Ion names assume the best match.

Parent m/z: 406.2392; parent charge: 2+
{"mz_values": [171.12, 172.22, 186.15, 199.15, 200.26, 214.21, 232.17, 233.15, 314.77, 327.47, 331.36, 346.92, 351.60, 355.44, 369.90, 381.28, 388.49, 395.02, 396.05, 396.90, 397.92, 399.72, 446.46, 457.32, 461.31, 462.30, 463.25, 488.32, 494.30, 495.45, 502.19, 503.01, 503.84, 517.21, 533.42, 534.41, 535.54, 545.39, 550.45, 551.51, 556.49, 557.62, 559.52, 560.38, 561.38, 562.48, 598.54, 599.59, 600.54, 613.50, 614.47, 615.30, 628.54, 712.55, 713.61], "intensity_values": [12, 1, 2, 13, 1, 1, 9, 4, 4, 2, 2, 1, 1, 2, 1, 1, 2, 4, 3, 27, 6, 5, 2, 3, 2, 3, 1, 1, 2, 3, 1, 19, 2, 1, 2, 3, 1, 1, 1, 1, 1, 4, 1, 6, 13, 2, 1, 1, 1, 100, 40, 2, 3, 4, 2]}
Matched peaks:
457.32,y3+ +FYK
613.50,y5+ +GV
712.55,y6+ +V
199.15,b2+ +VV
355.44,b4+ +GV
171.12,a2+
614.47,y5+ 13C
713.61,y6+ 13C
Leading candidate: VVGVFYK (98%)
Modified residues: none
Elemental formula: C41H62N8O9
Monoisotopic mass: 810.4640 Da
Matched intensity: 52%
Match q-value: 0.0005
Precursor neutral mass: 810.464 Da
Order not shown by the fragments: G3-V4, F5-K7

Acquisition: The biological material was derived from Selaginella moellendorffii. Recorded for this sample: run type: fraction series; material: green tissue; extract: native protein extract, size exclusion chromatography; fraction: SEC fraction 20. enzyme=trypsin. Source instrument: Orbitrap Fusion Lumos. Fragment m/z values are accurate only to about 0.5.